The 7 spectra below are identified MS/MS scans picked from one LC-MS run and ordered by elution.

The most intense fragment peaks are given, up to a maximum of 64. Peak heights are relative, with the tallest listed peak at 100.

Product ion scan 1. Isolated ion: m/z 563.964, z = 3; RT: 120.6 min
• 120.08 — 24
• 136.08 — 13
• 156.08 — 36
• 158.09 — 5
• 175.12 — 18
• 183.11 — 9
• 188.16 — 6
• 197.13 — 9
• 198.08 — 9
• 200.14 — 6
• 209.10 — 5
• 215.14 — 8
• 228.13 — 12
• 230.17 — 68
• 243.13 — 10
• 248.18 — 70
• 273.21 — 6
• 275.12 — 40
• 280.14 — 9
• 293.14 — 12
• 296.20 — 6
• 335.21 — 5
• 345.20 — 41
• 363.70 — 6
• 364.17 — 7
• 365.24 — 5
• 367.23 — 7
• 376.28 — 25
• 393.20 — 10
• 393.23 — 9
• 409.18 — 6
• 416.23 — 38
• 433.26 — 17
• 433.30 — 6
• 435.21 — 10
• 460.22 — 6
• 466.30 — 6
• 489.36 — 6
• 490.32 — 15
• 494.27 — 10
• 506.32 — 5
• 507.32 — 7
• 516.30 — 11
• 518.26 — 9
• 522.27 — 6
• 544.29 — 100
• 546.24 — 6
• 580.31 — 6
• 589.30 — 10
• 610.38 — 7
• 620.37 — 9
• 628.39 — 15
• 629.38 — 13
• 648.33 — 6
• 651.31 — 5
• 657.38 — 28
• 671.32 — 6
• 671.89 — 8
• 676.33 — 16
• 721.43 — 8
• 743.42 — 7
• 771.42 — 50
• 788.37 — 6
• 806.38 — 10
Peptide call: (+229.16)-N(+0.98)AQLNIELEAAHH (very high, 99%)
Chemical formula: C70[13C]4H117N20[15N]O24
Calculated mass: 1688.8685 Da
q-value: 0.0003
Source protein: Nicotinamide phosphoribosyltransferase (NAMPT, P43490)
Order not fixed by the main ion series: E7-E9
Peak identities: 156.08 y1, 293.14 y2, 364.17 y3, 435.21 y4, 806.38 y7, 345.20 b1, 416.23 b2, 544.29 b3, 657.38 b4, 771.42 b5, 275.12 y2-H2O, 546.24 y5-H2O, 788.37 y7-H2O, 516.30 a3, 629.38 a4, 743.42 a5, 280.14 AAH internal, 409.18 EAAH internal, 230.17 cleaved tag

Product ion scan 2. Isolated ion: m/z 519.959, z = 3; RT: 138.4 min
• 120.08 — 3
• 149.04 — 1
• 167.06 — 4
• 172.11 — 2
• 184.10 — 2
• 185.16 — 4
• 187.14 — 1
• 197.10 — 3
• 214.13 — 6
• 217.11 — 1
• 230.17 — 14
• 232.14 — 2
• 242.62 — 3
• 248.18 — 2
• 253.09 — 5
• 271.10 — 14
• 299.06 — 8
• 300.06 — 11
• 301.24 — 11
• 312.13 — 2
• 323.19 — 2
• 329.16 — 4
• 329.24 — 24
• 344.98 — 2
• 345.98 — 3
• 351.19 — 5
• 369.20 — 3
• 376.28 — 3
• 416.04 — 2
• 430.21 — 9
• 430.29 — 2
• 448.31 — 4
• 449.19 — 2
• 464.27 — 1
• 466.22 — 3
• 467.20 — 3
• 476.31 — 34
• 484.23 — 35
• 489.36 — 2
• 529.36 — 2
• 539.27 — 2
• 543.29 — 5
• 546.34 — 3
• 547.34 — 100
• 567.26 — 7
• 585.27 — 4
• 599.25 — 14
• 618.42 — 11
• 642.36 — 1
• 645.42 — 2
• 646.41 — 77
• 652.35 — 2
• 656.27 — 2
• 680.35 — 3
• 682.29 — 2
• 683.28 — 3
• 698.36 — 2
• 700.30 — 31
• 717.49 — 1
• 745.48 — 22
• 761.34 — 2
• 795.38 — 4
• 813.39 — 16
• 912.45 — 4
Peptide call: (+229.16)-VFAVVITDGRHD (very high, 99%)
Chemical formula: C67[13C]4H113N18[15N]O20
Calculated mass: 1556.8514 Da
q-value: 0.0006
Source protein: Collagen alpha-2(VI) chain (COL6A2, P12110)
Specificity: one end was not made by the enzyme
Order not fixed by the main ion series: G9-R10, H11-D12
Peak identities: 271.10 y2, 484.23 y4, 242.62 y4++, 599.25 y5, 700.30 y6, 813.39 y7, 912.45 y8, 329.24 b1, 476.31 b2, 547.34 b3, 646.41 b4, 745.48 b5, 253.09 y2-H2O, 466.22 y4-H2O, 467.20 y4-NH3, 682.29 y6-H2O, 683.28 y6-NH3, 795.38 y7-H2O, 301.24 a1, 448.31 a2, 618.42 a4, 717.49 a5, 214.13 GR internal, 329.16 DGR internal, 351.19 GRH internal, 430.21 TDGR internal, 120.08 immonium F, 230.17 cleaved tag

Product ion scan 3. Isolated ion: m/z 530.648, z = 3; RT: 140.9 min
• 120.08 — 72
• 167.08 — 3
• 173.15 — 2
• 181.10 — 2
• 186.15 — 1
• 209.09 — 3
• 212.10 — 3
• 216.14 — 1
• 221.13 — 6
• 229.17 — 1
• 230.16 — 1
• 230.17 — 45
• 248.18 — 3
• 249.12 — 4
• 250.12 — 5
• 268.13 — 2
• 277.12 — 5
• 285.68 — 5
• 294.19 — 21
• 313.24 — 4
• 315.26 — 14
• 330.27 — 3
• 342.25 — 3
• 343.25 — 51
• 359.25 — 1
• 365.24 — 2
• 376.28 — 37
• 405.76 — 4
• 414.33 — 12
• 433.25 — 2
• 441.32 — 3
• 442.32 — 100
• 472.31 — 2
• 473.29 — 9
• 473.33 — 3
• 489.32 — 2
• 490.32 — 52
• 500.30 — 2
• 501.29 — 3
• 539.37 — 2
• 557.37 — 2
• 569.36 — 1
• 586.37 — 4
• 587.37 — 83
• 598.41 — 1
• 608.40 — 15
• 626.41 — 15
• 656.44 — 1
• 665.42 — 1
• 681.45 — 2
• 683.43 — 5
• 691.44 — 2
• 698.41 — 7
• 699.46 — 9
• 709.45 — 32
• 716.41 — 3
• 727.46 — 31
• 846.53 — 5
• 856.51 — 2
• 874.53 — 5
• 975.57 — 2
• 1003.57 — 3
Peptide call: (+229.16)-LVPSTFEPNK(+229.16) (very high, 99%)
Chemical formula: C68[13C]8H122N14[15N]2O20
Calculated mass: 1588.9230 Da
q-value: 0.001
Source protein: Calpain-2 catalytic subunit (CAPN2, P17655)
Specificity: one end was not made by the enzyme
Order not fixed by the main ion series: none
Peak identities: 376.28 y1, 490.32 y2, 587.37 y3, 294.19 y3++, 716.41 y4, 343.25 b1, 442.32 b2, 539.37 b3, 626.41 b4, 727.46 b5, 874.53 b6, 1003.57 b7, 359.25 y1-NH3, 472.31 y2-H2O, 473.29 y2-NH3, 569.36 y3-H2O, 285.68 y3-NH3++, 698.41 y4-H2O, 608.40 b4-H2O, 709.45 b5-H2O, 856.51 b6-H2O, 315.26 a1, 414.33 a2, 598.41 a4, 699.46 a5, 846.53 a6, 975.57 a7, 212.10 PN internal, 221.13 TF-CO internal, 249.12 TF internal, 277.12 FE internal, 120.08 immonium F, 230.17 cleaved tag

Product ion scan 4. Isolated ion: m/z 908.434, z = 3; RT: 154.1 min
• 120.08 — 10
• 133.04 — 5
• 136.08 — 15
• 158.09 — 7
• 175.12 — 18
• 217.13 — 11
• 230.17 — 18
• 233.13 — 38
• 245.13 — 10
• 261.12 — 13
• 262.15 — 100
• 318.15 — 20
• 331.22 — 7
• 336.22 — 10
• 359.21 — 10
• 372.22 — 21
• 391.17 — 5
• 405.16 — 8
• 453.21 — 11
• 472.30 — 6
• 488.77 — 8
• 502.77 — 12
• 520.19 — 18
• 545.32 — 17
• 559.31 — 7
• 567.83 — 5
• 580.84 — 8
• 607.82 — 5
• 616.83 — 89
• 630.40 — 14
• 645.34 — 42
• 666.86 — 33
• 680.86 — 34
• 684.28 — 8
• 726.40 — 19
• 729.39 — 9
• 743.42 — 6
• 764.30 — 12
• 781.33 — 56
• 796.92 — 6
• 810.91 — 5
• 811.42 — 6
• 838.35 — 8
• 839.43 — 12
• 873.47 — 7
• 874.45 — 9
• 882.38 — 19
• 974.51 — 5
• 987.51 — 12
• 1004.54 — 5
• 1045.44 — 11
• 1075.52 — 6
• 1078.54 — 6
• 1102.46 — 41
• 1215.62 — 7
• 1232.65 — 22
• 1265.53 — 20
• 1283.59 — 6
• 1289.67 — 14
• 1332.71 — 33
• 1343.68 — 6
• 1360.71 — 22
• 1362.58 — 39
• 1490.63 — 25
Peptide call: (+229.16)-ELRDFNLDGAPYGYTPFC(+57.02)DSR picked at isotope +1 (very high, 99%)
Chemical formula: C118[13C]4H177N30[15N]O38S
Calculated mass: 2721.2696 Da
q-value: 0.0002
Source protein: UDP-glucose:glycoprotein glucosyltransferase 1 (UGGT1, Q9NYU2)
Order not fixed by the main ion series: R3-D4, F5-N6, F17-D19
Peak identities: 175.12 y1, 262.15 y2, 684.28 y5, 781.33 y6, 391.17 y6++, 882.38 y7, 1045.44 y8, 1102.46 y9, 1265.53 y10, 1362.58 y11, 1490.63 y13, 359.21 b1, 472.30 b2, 743.42 b4, 372.22 b4++, 1004.54 b6, 502.77 b6++, 559.31 b7++, 1232.65 b8, 616.83 b8++, 1289.67 b9, 645.34 b9++, 1360.71 b10, 680.86 b10++, 729.39 b11++, 810.91 b12++, 839.43 b13++, 158.09 y1-NH3, 245.13 y2-NH3, 520.19 y4-NH3, 764.30 y6-NH3, 726.40 b4-NH3, 873.47 b5-NH3, 987.51 b6-NH3, 1215.62 b8-NH3, 607.82 b8-H2O++, 1343.68 b10-NH3, 331.22 a1, 1332.71 a10, 233.13 PY-CO internal, 261.12 PY internal, 318.15 PYG internal, 405.16 PFC(+57.02) internal, 120.08 immonium F, 133.04 immonium C(cam), 136.08 immonium Y, 230.17 cleaved tag, 811.42 b12++ M+1

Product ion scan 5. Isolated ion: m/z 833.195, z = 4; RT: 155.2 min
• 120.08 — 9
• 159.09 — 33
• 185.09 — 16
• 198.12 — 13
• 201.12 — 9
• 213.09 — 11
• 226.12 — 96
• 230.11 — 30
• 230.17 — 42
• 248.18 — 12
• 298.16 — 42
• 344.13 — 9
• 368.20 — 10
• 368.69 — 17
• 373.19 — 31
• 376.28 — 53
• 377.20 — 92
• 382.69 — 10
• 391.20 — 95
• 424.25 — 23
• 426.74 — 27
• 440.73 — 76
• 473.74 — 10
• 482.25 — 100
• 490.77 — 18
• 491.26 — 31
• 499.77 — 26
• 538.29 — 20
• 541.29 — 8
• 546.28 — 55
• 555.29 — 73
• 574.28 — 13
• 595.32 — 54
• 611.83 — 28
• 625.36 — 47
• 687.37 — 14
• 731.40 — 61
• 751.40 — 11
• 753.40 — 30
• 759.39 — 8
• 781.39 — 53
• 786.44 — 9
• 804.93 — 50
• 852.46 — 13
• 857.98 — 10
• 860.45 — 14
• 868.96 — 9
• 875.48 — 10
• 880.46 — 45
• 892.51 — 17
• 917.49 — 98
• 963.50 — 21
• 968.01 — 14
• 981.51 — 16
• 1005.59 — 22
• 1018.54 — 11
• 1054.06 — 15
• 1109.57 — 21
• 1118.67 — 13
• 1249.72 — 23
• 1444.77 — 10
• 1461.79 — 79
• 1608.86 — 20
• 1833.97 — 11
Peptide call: (+229.16)-GHNGWVTQIATTPQFPDMILSASRDK(+229.16) picked at isotope +1 (very high, 99%)
Chemical formula: C142[13C]8H236N38[15N]2O43S
Calculated mass: 3327.7440 Da
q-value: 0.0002
Source protein: Small ribosomal subunit protein RACK1 (RACK1, P63244)
Order not fixed by the main ion series: G1-H2, P16-D17, S21-D25
Peak identities: 376.28 y1, 892.51 y6, 1005.59 y7, 1118.67 y8, 1249.72 y9, 625.36 y9++, 1461.79 y11, 731.40 y11++, 1608.86 y12, 804.93 y12++, 868.96 y13++, 1833.97 y14, 917.49 y14++, 968.01 y15++, 1018.54 y16++, 1054.06 y17++, 424.25 b2, 538.29 b3, 595.32 b4, 298.16 b4++, 781.39 b5, 391.20 b5++, 880.46 b6, 440.73 b6++, 981.51 b7, 491.26 b7++, 1109.57 b8, 555.29 b8++, 611.83 b9++, 875.48 y6-NH3, 1444.77 y11-NH3, 860.45 y13-NH3++, 382.69 b5-NH3++, 963.50 b7-H2O, 482.25 b7-H2O++, 546.28 b8-H2O++, 753.40 a5, 852.46 a6, 185.09 PD-CO internal, 198.12 PQ-CO internal, 201.12 VT internal, 213.09 PD internal, 226.12 PQ internal, 230.11 TQ internal, 344.13 PDM internal, 373.19 PQF internal, 120.08 immonium F, 159.09 immonium W, 230.17 cleaved tag

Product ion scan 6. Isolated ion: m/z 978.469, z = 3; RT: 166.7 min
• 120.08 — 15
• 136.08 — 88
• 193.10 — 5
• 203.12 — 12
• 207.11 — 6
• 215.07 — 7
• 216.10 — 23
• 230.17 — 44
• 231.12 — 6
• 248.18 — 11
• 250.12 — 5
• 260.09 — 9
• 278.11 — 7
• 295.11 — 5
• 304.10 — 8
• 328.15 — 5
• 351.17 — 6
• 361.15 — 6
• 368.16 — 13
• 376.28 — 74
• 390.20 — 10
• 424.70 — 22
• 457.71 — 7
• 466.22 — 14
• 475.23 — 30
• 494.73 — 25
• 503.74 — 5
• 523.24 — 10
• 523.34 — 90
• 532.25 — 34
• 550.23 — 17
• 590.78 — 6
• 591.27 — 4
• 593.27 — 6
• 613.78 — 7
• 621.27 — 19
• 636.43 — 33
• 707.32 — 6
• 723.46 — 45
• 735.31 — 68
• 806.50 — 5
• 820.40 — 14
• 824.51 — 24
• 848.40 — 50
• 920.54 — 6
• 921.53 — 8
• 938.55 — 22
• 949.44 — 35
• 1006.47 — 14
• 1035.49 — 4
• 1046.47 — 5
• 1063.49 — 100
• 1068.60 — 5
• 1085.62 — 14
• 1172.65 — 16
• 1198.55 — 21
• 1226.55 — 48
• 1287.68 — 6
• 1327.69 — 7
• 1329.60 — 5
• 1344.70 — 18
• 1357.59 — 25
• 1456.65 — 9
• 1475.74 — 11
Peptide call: (+229.16)-C(+57.02)C(+57.02)ANLTGGYMVMGDSFNTSLFK(+229.16) picked at isotope +2 (very high, 99%)
Chemical formula: C121[13C]8H201N29[15N]2O38S4
Calculated mass: 2930.3841 Da
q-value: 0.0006
Source protein: Protein transport protein Sec23B (SEC23B, Q15437)
Order not fixed by the main ion series: none
Peak identities: 376.28 y1, 523.34 y2, 636.43 y3, 723.46 y4, 824.51 y5, 938.55 y6, 1085.62 y7, 1172.65 y8, 1287.68 y9, 1344.70 y10, 1475.74 y11, 390.20 b1, 550.23 b2, 621.27 b3, 735.31 b4, 848.40 b5, 949.44 b6, 1006.47 b7, 1063.49 b8, 1226.55 b9, 1357.59 b10, 1456.65 b11, 806.50 y5-H2O, 920.54 y6-H2O, 921.53 y6-NH3, 1068.60 y7-NH3, 1046.47 b8-NH3, 593.27 a3, 707.32 a4, 820.40 a5, 1035.49 a8, 1198.55 a9, 1329.60 a10, 203.12 MV-CO internal, 216.10 NT internal, 231.12 MV internal, 260.09 GDS internal, 278.11 GGY internal, 295.11 YM internal, 304.10 MGD internal, 120.08 immonium F, 136.08 immonium Y, 230.17 cleaved tag

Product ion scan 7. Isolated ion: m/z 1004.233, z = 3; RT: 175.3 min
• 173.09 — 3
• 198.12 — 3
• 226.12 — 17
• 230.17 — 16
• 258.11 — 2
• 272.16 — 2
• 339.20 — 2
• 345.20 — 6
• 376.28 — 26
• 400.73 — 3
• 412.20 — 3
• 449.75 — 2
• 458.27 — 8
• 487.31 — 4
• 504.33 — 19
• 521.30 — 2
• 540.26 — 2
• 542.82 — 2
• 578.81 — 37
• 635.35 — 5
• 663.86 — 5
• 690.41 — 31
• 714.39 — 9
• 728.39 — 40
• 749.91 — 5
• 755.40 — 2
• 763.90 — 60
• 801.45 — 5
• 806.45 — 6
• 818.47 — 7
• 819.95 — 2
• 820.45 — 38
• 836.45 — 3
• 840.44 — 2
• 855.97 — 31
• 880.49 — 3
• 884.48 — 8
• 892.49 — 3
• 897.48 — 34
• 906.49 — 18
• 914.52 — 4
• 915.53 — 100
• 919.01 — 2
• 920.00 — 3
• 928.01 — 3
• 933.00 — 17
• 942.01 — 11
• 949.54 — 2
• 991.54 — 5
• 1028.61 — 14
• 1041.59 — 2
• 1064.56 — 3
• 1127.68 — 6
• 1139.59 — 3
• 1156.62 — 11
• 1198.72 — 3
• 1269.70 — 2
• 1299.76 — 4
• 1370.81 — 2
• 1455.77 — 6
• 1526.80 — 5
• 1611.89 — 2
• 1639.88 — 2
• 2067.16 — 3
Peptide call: (+229.16)-DVQREIADLGEALATAVIPQWQK(+229.16) picked at isotope +1 (very high, 99%)
Chemical formula: C129[13C]8H223N33[15N]2O40
Calculated mass: 3008.6701 Da
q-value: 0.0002
Source protein: Alanine--tRNA ligase, cytoplasmic (AARS1, P49588)
Order not fixed by the main ion series: V2-A7
Peak identities: 376.28 y1, 504.33 y2, 690.41 y3, 818.47 y4, 915.53 y5, 458.27 y5++, 1028.61 y6, 1127.68 y7, 1198.72 y8, 1299.76 y9, 1370.81 y10, 345.20 b1, 1041.59 b7, 521.30 b7++, 1156.62 b8, 578.81 b8++, 1269.70 b9, 635.35 b9++, 663.86 b10++, 1455.77 b11, 728.39 b11++, 1526.80 b12, 763.90 b12++, 1639.88 b13, 820.45 b13++, 855.97 b14++, 906.49 b15++, 942.01 b16++, 991.54 b17++, 487.31 y2-NH3, 801.45 y4-NH3, 449.75 y5-NH3++, 840.44 b5-NH3, 1139.59 b8-NH3, 755.40 b12-NH3++, 897.48 b15-H2O++, 933.00 b16-H2O++, 1611.89 a13, 173.09 AT internal, 198.12 PQ-CO internal, 226.12 PQ internal, 258.11 GEA internal, 272.16 TAV internal, 339.20 IPQ internal, 412.20 PQW internal, 540.26 PQWQ internal, 230.17 cleaved tag

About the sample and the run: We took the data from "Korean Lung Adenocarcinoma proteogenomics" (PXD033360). The sample was prepared from Homo sapiens. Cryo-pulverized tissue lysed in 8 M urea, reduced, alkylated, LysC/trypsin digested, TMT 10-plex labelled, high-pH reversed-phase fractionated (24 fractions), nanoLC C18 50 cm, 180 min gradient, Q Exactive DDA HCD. Experimental condition: material: lung tissue; clinical group: never-smoker lung adenocarcinoma without EGFR or ALK alteration; extract: tryptic peptides, high-pH reversed-phase fraction, global proteome; fraction: 10. Proteolytic enzyme: trypsin. MS/MS on Q Exactive, fragmentation by HCD.